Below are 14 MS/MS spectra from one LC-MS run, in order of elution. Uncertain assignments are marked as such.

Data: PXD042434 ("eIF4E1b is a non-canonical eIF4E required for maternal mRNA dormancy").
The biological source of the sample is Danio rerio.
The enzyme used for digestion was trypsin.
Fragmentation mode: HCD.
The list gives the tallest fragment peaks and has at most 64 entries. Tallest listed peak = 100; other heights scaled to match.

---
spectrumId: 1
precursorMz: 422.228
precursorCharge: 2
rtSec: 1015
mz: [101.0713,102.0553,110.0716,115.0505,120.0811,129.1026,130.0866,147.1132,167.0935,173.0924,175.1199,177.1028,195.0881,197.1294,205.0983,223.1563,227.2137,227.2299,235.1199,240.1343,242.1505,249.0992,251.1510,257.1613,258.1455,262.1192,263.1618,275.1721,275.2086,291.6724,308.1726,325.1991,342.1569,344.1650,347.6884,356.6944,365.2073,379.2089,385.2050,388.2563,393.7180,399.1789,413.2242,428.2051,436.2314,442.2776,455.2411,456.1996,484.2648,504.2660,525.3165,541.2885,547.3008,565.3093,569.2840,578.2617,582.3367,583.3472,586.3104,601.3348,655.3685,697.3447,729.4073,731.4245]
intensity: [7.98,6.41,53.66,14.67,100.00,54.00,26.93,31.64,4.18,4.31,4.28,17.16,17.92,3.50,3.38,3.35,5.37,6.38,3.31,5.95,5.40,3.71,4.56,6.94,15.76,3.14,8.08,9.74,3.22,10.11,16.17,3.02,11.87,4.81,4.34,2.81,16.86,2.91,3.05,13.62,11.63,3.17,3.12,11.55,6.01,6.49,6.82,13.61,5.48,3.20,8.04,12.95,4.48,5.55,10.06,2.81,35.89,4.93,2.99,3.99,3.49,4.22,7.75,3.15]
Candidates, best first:
1) GGFGHIQK: 99%
Peak assignments: 120.0811 = imm(F) | 129.1026 = y1-H2O | 110.0716 = imm(H) | 582.3367 = y5 | 147.1132 = y1 | 130.0866 = y1-NH3 | 195.0881 = internal GH | 177.1028 = internal GF-CO | 365.2073 = y6 2+ | 308.1726 = internal GHI | 258.1455 = y2-NH3 | 115.0505 = b2 | 388.2563 = y3 | 456.1996 = b5 | 541.2885 = a6 | 342.1569 = internal FGH | 393.7180 = y7 2+ | 428.2051 = a5 | 291.6724 = y5 2+ | 569.2840 = b6 | 275.1721 = y2 | 263.1618 = y4 2+ | 525.3165 = y4 | 101.0713 = imm(Q) | 729.4073 = y6 | 257.1613 = y2-H2O | 455.2411 = internal FGHI | 436.2314 = internal GHIQ | 565.3093 = y5-NH3 | 242.1505 = internal IQ | 251.1510 = internal HI | 697.3447 = b7 | 167.0935 = internal GH-CO | 205.0983 = internal GF | 223.1563 = internal HI-CO | 399.1789 = internal GFGH | 262.1192 = b3 | 413.2242 = precursor-H2O 2+ | 385.2050 = y7-NH3 2+ | 379.2089 = internal HIQ | 356.6944 = y6-NH3 2+

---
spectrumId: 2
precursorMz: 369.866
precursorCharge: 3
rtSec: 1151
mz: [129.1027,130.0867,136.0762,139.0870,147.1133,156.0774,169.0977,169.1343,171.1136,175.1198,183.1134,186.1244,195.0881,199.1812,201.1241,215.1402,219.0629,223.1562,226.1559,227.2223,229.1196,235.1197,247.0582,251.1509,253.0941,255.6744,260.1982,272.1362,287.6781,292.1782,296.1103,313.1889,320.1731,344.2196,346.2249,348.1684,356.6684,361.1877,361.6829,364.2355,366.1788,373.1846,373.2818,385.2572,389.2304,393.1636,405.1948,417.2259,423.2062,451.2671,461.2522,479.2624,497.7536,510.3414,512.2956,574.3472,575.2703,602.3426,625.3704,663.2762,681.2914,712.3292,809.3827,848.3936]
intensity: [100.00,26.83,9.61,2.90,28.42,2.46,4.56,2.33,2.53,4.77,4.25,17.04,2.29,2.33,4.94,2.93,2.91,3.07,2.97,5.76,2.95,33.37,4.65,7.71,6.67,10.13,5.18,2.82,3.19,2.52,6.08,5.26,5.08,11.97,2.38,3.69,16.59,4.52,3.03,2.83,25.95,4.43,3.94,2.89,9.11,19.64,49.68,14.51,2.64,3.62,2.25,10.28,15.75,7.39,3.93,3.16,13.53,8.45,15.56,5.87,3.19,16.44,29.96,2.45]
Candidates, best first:
1) IGKPHT[-18.0106]VPC[+45.9877]K: 40%
Peak assignments: 129.1027 = y1-H2O | 405.1948 = y7 2+ | 809.3827 = y7 | 147.1133 = y1 | 130.0867 = y1-NH3 | 393.1636 = y3 | 356.6684 = y6 2+ | 712.3292 = y6 | 497.7536 = y9 2+ | 417.2259 = internal PHT[-18.0106]V | 575.2703 = y5 | 296.1103 = y2 | 663.2762 = internal PHT[-18.0106]VPC[+45.9877] | 320.1731 = internal HT[-18.0106]V | 171.1136 = b2

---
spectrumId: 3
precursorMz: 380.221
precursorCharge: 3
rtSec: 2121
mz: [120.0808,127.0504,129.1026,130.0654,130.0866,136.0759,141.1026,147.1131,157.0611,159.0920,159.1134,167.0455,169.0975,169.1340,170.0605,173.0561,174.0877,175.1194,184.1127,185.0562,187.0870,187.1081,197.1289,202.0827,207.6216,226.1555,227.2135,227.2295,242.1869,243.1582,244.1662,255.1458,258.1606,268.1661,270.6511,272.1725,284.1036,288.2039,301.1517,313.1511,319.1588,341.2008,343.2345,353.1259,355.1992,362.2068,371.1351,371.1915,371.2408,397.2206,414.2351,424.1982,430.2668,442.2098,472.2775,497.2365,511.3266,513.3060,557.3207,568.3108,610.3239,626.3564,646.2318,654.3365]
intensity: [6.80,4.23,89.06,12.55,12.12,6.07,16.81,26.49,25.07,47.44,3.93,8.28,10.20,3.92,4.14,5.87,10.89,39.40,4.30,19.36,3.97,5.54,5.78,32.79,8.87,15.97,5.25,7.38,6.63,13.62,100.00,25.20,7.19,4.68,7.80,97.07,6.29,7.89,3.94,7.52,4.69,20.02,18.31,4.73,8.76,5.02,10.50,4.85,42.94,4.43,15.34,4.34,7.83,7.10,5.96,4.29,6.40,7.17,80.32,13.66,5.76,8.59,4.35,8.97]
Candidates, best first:
1) LKGDVD[Dehydrated]VSVPK: 85%
Peak assignments: 244.1662 = y2 | 129.1026 = y1-H2O | 147.1131 = y1 | 343.2345 = y3 | 141.1026 = b3-H2O 2+ | 226.1555 = y2-H2O | 414.2351 = b4 | 130.0866 = y1-NH3 | 207.6216 = b4 2+ | 355.1992 = b7 2+ | 626.3564 = y6 | 430.2668 = y4 | 513.3060 = b5 | 242.1869 = b2 | 511.3266 = y5-H2O | 610.3239 = b6 | 301.1517 = internal KGD

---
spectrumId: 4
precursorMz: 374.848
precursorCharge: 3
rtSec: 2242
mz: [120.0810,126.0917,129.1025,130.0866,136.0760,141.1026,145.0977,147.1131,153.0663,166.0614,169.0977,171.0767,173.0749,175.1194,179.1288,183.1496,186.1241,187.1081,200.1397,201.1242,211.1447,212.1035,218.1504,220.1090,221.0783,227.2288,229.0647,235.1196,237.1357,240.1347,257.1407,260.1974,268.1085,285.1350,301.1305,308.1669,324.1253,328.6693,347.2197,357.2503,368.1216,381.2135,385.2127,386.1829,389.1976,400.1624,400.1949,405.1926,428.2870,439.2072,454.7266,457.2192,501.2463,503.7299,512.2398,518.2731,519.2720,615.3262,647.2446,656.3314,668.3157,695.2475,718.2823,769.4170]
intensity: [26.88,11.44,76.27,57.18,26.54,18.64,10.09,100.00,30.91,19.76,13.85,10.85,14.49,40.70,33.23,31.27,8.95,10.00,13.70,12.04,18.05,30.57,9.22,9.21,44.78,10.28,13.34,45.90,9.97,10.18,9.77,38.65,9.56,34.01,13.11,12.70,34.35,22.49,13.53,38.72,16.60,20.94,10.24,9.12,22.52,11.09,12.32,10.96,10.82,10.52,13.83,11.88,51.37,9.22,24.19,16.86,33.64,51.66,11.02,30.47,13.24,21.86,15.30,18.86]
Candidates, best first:
1) DMVHD[Dehydrated]DAPLK: 35%
2) DMVHDD[Dehydrated]APLK: 35%
3) D[Dehydrated]MVHDDAPLK: 15%
These differ only in where the modification sits.
Peak assignments (first sequence): 147.1131 = y1 | 129.1025 = y1-H2O | 130.0866 = y1-NH3 | 357.2503 = y3 | 260.1974 = y2 | 179.1288 = y3 2+ | 389.1976 = y7 2+ | 695.2475 = b6 | 229.0647 = b2-H2O | 428.2870 = y4

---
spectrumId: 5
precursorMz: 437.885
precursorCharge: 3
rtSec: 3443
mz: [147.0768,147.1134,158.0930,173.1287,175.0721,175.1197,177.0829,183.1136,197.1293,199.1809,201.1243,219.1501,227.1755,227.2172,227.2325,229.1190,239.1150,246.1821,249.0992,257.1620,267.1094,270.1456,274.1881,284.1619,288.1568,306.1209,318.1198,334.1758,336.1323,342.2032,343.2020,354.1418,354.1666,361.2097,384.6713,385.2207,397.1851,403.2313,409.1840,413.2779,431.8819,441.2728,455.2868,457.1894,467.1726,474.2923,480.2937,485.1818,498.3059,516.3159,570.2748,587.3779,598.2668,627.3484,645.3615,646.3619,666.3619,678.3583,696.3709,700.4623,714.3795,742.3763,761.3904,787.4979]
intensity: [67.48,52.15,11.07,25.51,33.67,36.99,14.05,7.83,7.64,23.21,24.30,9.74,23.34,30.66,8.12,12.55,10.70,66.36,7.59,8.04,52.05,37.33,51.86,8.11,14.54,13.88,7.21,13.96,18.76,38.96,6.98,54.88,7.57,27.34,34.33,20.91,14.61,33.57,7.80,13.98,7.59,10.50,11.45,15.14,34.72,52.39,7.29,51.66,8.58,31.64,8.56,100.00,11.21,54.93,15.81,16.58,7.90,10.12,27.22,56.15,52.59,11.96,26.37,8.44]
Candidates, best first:
1) HESMIS[Dehydrated]ELEVR: 65%
2) HESMISE[Dehydrated]LEVR: 25%
These differ only in where the modification sits.
Peak assignments (first sequence): 627.3484 = y5-H2O | 354.1418 = b3 | 714.3795 = y6 | 267.1094 = b2 | 274.1881 = y2 | 485.1818 = b4 | 342.2032 = internal LEV | 175.1197 = y1 | 467.1726 = b4-H2O | 403.2313 = y3 | 516.3159 = y4 | 696.3709 = y6-H2O | 385.2207 = y3-H2O | 336.1323 = b3-H2O | 645.3615 = y5 | 457.1894 = a4 | 598.2668 = b5 | 158.0930 = y1-NH3 | 239.1150 = a2 | 498.3059 = y4-H2O | 570.2748 = a5 | 257.1620 = y2-NH3 | 431.8819 = precursor-H2O 3+ | 249.0992 = b2-H2O

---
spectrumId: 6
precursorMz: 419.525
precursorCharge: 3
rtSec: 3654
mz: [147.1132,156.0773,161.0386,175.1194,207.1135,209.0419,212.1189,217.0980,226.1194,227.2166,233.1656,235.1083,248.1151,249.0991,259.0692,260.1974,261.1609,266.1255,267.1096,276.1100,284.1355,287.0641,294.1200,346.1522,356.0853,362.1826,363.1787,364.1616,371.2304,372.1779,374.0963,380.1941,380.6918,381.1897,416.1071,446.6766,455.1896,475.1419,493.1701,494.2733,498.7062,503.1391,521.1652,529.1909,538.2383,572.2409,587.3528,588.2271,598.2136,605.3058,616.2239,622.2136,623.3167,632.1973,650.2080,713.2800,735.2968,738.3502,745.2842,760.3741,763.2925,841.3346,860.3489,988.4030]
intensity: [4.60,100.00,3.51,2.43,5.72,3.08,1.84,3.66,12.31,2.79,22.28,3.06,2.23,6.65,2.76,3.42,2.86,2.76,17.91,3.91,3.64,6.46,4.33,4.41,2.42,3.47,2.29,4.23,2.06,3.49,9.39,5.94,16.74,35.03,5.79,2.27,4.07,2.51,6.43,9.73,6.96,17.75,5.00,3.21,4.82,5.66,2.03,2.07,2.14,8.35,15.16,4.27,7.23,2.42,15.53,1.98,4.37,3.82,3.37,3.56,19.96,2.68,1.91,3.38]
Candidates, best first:
1) LFSC[+45.9877]HELPQH: 90%
Peak assignments: 156.0773 = y1 | 381.1897 = y3 | 233.1656 = a2 | 763.2925 = b6 | 267.1096 = y2-NH3 | 503.1391 = internal SC[+45.9877]HE | 380.6918 = y6 2+ | 226.1194 = internal PQ | 494.2733 = y4 | 374.0963 = internal SC[+45.9877]H | 605.3058 = y5-H2O | 623.3167 = y5 | 498.7062 = y8 2+ | 287.0641 = internal C[+45.9877]H | 380.1941 = internal HEL | 416.1071 = internal C[+45.9877]HE | 207.1135 = internal FS-CO | 572.2409 = y9 2+ | 521.1652 = internal FSC[+45.9877]H | 735.2968 = a6 | 364.1616 = y3-NH3 | 455.1896 = y7 2+ | 217.0980 = internal FS-H2O | 284.1355 = y2 | 760.3741 = y6 | 372.1779 = y6-NH3 2+ | 362.1826 = internal HEL-H2O | 745.2842 = b6-H2O | 529.1909 = internal C[+45.9877]HEL | 235.1083 = internal FS | 261.1609 = b2 | 259.0692 = internal C[+45.9877]H-CO | 266.1255 = y2-H2O | 356.0853 = internal SC[+45.9877]H-H2O | 363.1787 = y3-H2O | 446.6766 = y7-NH3 2+

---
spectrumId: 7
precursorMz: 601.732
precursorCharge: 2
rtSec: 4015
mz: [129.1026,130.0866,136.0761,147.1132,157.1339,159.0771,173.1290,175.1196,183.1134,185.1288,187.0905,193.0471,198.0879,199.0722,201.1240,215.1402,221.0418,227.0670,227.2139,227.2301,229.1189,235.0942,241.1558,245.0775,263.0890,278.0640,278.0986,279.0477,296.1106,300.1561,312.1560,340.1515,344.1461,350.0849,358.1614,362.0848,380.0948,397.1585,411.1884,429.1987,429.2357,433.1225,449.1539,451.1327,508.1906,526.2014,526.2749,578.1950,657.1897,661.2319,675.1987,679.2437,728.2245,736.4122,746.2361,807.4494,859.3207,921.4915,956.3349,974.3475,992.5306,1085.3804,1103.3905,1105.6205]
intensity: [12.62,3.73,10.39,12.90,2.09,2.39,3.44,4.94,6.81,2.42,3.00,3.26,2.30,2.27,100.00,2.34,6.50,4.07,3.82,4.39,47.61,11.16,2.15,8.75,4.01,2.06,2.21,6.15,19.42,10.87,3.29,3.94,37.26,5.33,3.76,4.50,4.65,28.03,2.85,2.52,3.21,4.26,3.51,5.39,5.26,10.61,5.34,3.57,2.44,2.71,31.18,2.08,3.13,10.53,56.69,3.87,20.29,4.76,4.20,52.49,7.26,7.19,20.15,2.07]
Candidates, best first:
1) VEDIAC[+45.9877]Q[+0.9840]TC[+45.9877]K: 90%
Peak assignments: 201.1240 = a2 | 746.2361 = y6 | 974.3475 = y8 | 229.1189 = b2 | 344.1461 = b3 | 675.1987 = y5 | 397.1585 = y3 | 859.3207 = y7 | 1103.3905 = y9 | 296.1106 = y2 | 147.1132 = y1 | 129.1026 = y1-H2O | 300.1561 = internal DIA | 526.2014 = y4 | 245.0775 = internal ED | 1085.3804 = y9-H2O | 221.0418 = internal AC[+45.9877] | 279.0477 = internal C[+45.9877]Q[+0.9840] | 451.1327 = internal AC[+45.9877]Q[+0.9840]T | 350.0849 = internal AC[+45.9877]Q[+0.9840] | 508.1906 = y4-H2O | 380.0948 = internal C[+45.9877]Q[+0.9840]T | 362.0848 = internal C[+45.9877]Q[+0.9840]T-H2O | 956.3349 = y8-H2O | 227.0670 = internal ED-H2O | 340.1515 = internal EDI-H2O | 358.1614 = internal EDI | 130.0866 = y1-NH3 | 449.1539 = internal DIAC[+45.9877] | 193.0471 = internal AC[+45.9877]-CO | 728.2245 = y6-H2O | 429.1987 = internal EDIA | 657.1897 = y5-H2O | 185.1288 = internal IA | 278.0986 = y2-H2O | 157.1339 = internal IA-CO

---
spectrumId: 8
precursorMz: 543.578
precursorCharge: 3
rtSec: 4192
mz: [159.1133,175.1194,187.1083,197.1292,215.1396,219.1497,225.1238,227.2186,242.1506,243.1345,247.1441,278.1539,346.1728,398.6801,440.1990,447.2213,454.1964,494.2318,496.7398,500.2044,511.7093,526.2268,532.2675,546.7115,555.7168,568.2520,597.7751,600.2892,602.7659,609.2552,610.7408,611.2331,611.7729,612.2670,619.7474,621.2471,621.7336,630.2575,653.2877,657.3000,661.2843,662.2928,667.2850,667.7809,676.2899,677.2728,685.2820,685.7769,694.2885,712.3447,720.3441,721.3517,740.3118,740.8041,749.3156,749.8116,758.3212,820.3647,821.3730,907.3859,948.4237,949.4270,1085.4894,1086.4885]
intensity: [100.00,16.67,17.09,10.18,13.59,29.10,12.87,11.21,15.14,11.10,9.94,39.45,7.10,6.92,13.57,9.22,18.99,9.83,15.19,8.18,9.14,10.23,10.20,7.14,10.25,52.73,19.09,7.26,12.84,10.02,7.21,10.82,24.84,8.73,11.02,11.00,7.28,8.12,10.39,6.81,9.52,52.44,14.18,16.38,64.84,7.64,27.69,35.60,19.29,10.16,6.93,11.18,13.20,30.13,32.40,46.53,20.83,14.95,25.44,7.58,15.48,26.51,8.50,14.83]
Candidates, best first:
1) IQQLEEQLDSEMK plus a calcium ion in place of two protons (+37.947 Da), site not determined: 90%
Peak assignments: 749.8116 = y12-NH3 2+ | 278.1539 = y2 | 685.7769 = y11-NH3 2+ | 749.3156 = y12-H2O 2+ | 685.2820 = y11-H2O 2+ | 758.3212 = y12 2+ | 694.2885 = y11 2+ | 242.1506 = b2 | 225.1238 = b2-NH3 | 609.2552 = y5 | 494.2318 = y4 | 630.2575 = y10 2+ | 907.3859 = b7

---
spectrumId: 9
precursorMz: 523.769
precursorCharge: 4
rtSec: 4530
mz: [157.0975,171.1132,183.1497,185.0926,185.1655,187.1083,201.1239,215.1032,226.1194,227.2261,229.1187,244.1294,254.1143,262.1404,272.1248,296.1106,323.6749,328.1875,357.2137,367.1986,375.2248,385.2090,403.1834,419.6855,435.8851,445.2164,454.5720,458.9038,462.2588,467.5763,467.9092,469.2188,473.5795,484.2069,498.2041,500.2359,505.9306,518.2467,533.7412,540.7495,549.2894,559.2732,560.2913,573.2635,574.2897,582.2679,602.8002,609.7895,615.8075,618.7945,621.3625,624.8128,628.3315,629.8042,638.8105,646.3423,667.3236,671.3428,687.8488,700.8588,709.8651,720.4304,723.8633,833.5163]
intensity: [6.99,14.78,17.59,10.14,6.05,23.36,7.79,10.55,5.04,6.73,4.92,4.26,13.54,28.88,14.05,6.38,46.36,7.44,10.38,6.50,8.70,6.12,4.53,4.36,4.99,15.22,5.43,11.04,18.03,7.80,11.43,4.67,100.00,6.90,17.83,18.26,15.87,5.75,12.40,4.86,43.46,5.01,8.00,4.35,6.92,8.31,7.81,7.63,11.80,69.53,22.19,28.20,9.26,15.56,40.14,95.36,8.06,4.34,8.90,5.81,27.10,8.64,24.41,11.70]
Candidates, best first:
1) GIEEQLGTEIKPIPSSIDK, carrying a calcium ion in place of two protons (+37.947 Da) at an undetermined site: 40%
Peak assignments: 646.3423 = y6 | 618.7945 = b11 2+ | 323.6749 = y6 2+ | 549.2894 = y5 | 262.1404 = y2 | 723.8633 = b13 2+ | 500.2359 = internal IEEQ | 462.2588 = y4 | 171.1132 = b2 | 272.1248 = internal PSS | 254.1143 = internal PSS-H2O | 357.2137 = y3-H2O | 628.3315 = y6-H2O | 375.2248 = y3 | 667.3236 = b12 2+ | 609.7895 = b11-H2O 2+ | 385.2090 = internal IPSS | 403.1834 = internal SSID | 244.1294 = y2-H2O

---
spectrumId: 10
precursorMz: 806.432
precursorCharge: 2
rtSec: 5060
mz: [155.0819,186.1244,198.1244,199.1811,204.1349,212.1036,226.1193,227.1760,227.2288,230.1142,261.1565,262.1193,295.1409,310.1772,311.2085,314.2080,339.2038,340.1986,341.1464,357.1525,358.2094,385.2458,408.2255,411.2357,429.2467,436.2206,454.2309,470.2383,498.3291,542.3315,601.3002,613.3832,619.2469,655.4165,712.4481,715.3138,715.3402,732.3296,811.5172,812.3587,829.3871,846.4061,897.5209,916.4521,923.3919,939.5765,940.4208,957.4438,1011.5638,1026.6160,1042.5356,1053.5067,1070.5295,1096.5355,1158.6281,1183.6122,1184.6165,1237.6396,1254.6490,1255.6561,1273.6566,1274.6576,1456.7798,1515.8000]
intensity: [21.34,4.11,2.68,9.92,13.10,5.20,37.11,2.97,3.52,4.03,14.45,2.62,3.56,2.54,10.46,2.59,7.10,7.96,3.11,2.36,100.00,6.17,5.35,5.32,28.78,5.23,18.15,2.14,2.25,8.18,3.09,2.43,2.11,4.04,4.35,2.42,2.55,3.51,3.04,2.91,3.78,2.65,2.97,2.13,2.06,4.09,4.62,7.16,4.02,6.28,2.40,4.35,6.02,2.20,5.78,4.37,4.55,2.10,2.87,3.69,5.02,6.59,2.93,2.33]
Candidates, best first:
1) PGALDFNNQLLAPGGK: 99%
Peak assignments: 358.2094 = y4 | 226.1193 = b3 | 429.2467 = y5 | 155.0819 = b2 | 454.2309 = b5 | 261.1565 = y3 | 204.1349 = y2 | 311.2085 = a4 | 199.1811 = internal LL-CO | 542.3315 = y6 | 340.1986 = y4-H2O | 957.4438 = b9 | 339.2038 = b4 | 1274.6576 = y12 M+1 | 1070.5295 = b10 | 1158.6281 = y11 | 436.2206 = b5-H2O | 212.1036 = internal PGG | 1273.6566 = y12 | 940.4208 = b9-NH3 | 1184.6165 = b11 M+1 | 1183.6122 = b11 | 1053.5067 = b10-NH3 | 186.1244 = y2-H2O | 655.4165 = y7 | 1011.5638 = y10 | 829.3871 = b8 | 1255.6561 = y12-H2O | 601.3002 = b6 | 897.5209 = y9 | 227.1760 = internal LL | 812.3587 = b8-NH3 | 1254.6490 = b12 | 198.1244 = a3 | 262.1193 = internal FN | 715.3402 = b7 | 1042.5356 = a10 | 357.1525 = internal NNQ | 470.2383 = internal NNQL

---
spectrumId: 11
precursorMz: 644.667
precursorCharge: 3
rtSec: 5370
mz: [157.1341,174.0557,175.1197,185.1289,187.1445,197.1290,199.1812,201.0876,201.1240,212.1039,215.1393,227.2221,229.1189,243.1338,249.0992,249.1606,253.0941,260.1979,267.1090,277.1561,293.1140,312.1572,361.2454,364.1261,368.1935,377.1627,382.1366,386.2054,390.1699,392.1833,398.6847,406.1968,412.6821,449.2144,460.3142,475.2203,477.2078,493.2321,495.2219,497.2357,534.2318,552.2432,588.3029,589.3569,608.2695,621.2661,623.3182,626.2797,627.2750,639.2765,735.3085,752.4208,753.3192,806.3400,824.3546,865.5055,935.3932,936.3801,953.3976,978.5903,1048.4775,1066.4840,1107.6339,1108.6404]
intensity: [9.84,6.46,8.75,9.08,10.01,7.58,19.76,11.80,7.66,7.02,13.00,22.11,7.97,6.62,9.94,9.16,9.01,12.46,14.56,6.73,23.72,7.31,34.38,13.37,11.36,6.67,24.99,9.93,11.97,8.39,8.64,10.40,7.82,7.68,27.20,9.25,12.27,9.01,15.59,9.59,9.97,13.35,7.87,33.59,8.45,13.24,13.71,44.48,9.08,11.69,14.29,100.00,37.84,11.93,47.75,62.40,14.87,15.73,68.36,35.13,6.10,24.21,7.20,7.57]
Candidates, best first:
1) EHDIGSNAELLYEVTLK at M+1: 99%
Peak assignments: 752.4208 = y6 | 953.3976 = b9 | 865.5055 = y7 | 824.3546 = b8 | 753.3192 = b7 | 978.5903 = y8 | 361.2454 = y3 | 589.3569 = y5 | 460.3142 = y4 | 382.1366 = b3 | 1066.4840 = b10 | 293.1140 = internal YE | 936.3801 = b9-NH3 | 495.2219 = b4 | 935.3932 = b9-H2O | 267.1090 = b2 | 735.3085 = b7-H2O | 364.1261 = b3-H2O | 552.2432 = b5 | 621.2661 = b6-H2O | 215.1393 = internal TL | 260.1979 = y2 | 477.2078 = b9 2+ | 806.3400 = b8-H2O | 201.0876 = internal AE | 639.2765 = b6 | 406.1968 = internal LYE | 187.1445 = internal TL-CO | 534.2318 = b5-H2O | 249.0992 = b2-H2O | 249.1606 = internal LY-CO | 253.0941 = internal HD | 493.2321 = internal YEVT | 392.1833 = internal YEV | 229.1189 = internal DI | 412.6821 = b8 2+ | 201.1240 = internal VT | 197.1290 = internal TL-H2O | 1108.6404 = y9 M+1 | 1107.6339 = y9 | 277.1561 = internal LY | 377.1627 = b7 2+ | 243.1338 = internal EL | 1048.4775 = b10-H2O

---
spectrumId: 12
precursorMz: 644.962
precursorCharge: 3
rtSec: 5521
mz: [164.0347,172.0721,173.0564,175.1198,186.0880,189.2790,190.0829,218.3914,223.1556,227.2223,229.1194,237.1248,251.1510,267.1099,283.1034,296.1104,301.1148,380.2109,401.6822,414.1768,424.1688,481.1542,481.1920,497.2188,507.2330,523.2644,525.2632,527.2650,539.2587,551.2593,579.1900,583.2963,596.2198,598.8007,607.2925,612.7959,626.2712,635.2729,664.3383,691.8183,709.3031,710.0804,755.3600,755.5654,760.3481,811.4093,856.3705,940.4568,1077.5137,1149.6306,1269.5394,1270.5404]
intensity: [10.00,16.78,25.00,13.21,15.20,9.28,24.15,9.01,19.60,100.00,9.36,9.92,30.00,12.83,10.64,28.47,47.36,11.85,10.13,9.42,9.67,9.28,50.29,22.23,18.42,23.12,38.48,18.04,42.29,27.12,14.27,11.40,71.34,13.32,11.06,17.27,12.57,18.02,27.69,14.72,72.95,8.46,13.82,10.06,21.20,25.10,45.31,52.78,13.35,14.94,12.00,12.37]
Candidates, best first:
1) DGQLHLFEHFLN[+0.9840]GQC[+45.9877]K: 90%
Peak assignments: 709.3031 = y6 | 596.2198 = y5 | 940.4568 = b8 | 481.1920 = y4 | 301.1148 = b3 | 856.3705 = y7 | 539.2587 = b9 2+ | 251.1510 = internal LH | 296.1104 = y2 | 664.3383 = b6 | 551.2593 = b5 | 811.4093 = b7 | 173.0564 = b2 | 523.2644 = a5 | 497.2188 = y8 2+ | 760.3481 = y12 2+ | 223.1556 = internal LH-CO | 527.2650 = internal HLFE | 635.2729 = y10 2+ | 612.7959 = b10 2+ | 186.0880 = internal GQ | 691.8183 = y11 2+ | 579.1900 = y5-NH3 | 755.3600 = b13 2+ | 1077.5137 = b9 | 267.1099 = internal EH | 626.2712 = y10-H2O 2+ | 1270.5404 = y10 M+1 | 1269.5394 = y10 | 283.1034 = b3-H2O | 424.1688 = y3 | 414.1768 = internal FEH | 229.1194 = internal LN[+0.9840]

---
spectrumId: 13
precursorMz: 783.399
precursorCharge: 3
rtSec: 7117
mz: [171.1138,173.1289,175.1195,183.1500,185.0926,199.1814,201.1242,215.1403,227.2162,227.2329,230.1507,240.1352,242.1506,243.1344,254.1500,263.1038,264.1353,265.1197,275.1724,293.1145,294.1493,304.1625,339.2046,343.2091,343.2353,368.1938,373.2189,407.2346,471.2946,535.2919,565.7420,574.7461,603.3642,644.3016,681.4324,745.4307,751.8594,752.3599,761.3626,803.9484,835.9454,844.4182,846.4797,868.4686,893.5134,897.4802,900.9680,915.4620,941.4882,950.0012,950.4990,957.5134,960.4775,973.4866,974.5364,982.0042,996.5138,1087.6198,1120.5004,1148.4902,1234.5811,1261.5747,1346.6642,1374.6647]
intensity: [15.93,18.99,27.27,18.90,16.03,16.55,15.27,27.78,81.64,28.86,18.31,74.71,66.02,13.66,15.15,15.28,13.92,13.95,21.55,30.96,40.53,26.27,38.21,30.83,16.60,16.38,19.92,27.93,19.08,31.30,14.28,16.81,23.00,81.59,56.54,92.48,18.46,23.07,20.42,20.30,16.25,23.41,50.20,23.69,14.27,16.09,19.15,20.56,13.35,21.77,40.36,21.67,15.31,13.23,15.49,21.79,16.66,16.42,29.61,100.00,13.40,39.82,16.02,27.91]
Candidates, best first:
1) GSLQYEFATEILQTPIQLM[Oxidation]K + a sodium ion in place of a proton (+21.982 Da) (site open): 20%
2) GSLQYEFATEILQTPLQLM[Oxidation]K, carrying a sodium ion in place of a proton (+21.982 Da) at an undetermined site: 20%
I/L variants: identical fragment masses.
Peak assignments (first sequence): 1148.4902 = b10 | 745.4307 = y6 | 240.1352 = b3-H2O | 681.4324 = y6-CH4SO | 846.4797 = y7 | 294.1493 = y2 | 950.4990 = y16-CH4SO 2+ M+1 | 1261.5747 = b11 | 339.2046 = internal PIQ | 535.2919 = y4 | 1120.5004 = a10 | 407.2346 = y3 | 1374.6647 = b12 | 982.0042 = y16 2+ | 950.0012 = y16-CH4SO 2+ | 957.5134 = y8-NH3 | 373.2189 = y6 2+ | 471.2946 = y4-CH4SO | 230.1507 = a3 | 343.2353 = y3-CH4SO | 1087.6198 = y9 | 368.1938 = b4-H2O | 1346.6642 = a12 | 974.5364 = y8 | 973.4866 = y16-NH3 2+

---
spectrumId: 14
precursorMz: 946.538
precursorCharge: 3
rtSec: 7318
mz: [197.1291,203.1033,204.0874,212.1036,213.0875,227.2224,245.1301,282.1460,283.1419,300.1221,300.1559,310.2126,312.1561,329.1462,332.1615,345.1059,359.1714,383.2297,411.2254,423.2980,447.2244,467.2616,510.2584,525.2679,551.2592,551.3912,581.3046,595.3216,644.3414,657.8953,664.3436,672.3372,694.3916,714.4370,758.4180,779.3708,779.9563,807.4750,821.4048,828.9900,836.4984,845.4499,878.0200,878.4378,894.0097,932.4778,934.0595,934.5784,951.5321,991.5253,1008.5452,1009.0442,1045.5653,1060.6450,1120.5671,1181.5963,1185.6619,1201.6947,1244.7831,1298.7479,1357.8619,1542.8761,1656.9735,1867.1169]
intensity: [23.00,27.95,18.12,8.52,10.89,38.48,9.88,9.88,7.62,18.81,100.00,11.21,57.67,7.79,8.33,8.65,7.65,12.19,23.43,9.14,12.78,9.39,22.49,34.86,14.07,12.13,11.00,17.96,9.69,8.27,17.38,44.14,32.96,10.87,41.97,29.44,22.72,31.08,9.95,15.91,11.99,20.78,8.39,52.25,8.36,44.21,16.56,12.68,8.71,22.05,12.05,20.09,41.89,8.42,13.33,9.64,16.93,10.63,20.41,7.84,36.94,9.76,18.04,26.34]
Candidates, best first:
1) LPNAAQVIKPVILPSDPIPVDVNFPSP: 90%
Peak assignments: 300.1559 = y3 | 312.1561 = internal PVD | 672.3372 = internal PVDVNF | 1357.8619 = b13 | 525.2679 = internal PVDVN | 694.3916 = b7 | 807.4750 = b8 | 203.1033 = y2 | 1867.1169 = b18 | 411.2254 = internal PVDV | 510.2584 = internal PSDPI | 1244.7831 = b12 | 300.1221 = internal PSD | 1656.9735 = b16 | 595.3216 = b6 | 934.0595 = b18 2+ | 828.9900 = b16 2+ | 447.2244 = y4 | 310.2126 = internal PVI | 581.3046 = internal PNAAQV | 282.1460 = y3-H2O | 467.2616 = b5 | 423.2980 = internal PVIL | 332.1615 = internal FPS | 329.1462 = internal DVN | 359.1714 = internal NFP | 283.1419 = internal PNA